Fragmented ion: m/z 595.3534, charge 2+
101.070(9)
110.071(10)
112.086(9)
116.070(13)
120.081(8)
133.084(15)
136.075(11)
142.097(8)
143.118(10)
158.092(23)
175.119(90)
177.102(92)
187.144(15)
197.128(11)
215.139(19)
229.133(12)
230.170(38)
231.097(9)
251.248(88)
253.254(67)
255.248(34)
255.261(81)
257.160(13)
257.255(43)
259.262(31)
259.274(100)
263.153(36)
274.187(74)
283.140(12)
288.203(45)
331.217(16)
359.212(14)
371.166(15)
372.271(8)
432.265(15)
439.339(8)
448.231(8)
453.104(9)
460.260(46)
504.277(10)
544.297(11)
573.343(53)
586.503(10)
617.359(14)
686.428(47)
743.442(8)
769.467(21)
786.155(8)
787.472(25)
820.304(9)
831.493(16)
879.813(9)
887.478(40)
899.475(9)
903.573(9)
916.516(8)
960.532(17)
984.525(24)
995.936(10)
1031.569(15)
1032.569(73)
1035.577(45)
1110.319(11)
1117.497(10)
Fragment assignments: y1 +R at 175.119; y2 +V at 274.187; y4 +TE at 504.277; y5 +L at 617.359; y7 +TI at 831.493; b1 +[+229.1629]-E at 359.212; b2 +T at 460.260; b3 +I at 573.343; b4 +L at 686.428; b5 +T at 787.472; b6 +E at 916.516; y1-NH3 at 158.092; y2-NH3 at 257.160; b5-H2O at 769.467; a1 at 331.217; a2 at 432.265; Imm-R-NH3 at 112.086; cleaved tag at 230.170
Hits:
  [+229.1629]-ETILTEVR (0.99)
Elemental formula: C49[13C]4H93N12[15N]O17 | Theoretical neutral mass: 1188.6917 Da | Error: +0.5 ppm | Intensity explained: 32% | Bonds covered: 7 of 7 | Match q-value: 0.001 | Observed mass: 1188.692 Da | Order taken from the database: none

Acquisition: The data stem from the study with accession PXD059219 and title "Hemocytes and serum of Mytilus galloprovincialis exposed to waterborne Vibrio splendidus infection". Taxon: Mytilus galloprovincialis. Sample conditions: run type: fraction series; material: hemocytes; tmt mix: 5 control and 5 Vibrio splendidus infected pools; fraction: high pH fraction 3. Enzyme used for proteolysis: trypsin. Instrument | LTQ Orbitrap Elite.